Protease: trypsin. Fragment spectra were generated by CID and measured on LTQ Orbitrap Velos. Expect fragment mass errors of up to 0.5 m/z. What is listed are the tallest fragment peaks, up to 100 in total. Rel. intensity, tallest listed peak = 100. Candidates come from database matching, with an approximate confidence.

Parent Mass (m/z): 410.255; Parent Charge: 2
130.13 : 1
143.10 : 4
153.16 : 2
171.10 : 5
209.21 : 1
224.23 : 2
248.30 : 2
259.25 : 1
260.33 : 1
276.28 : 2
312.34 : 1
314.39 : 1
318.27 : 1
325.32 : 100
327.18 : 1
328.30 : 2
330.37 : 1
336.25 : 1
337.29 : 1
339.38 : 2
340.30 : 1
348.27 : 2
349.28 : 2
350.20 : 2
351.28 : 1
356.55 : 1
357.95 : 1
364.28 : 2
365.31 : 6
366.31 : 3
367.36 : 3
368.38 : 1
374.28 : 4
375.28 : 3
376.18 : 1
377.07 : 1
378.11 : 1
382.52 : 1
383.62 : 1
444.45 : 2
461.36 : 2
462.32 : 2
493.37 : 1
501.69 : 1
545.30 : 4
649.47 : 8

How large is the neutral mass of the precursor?
818.495 Da [(m/z − 1.00728) × 2].

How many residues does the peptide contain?
8 residues.

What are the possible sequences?
GIPVAQTK[Label:13C(6)], 98%

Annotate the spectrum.
325.32 y(6) 2+; 649.47 y(6); 365.31 y(3)-NH3; 171.10 b(2); 143.10 a(2); 367.36 b(4); 364.28 y(3)-H2O; 349.28 b(4)-H2O

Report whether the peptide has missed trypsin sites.
There are none.

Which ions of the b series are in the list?
b2 and b4.

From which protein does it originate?
Argininosuccinate synthase (ARG1, P22768), residues 167 to 174.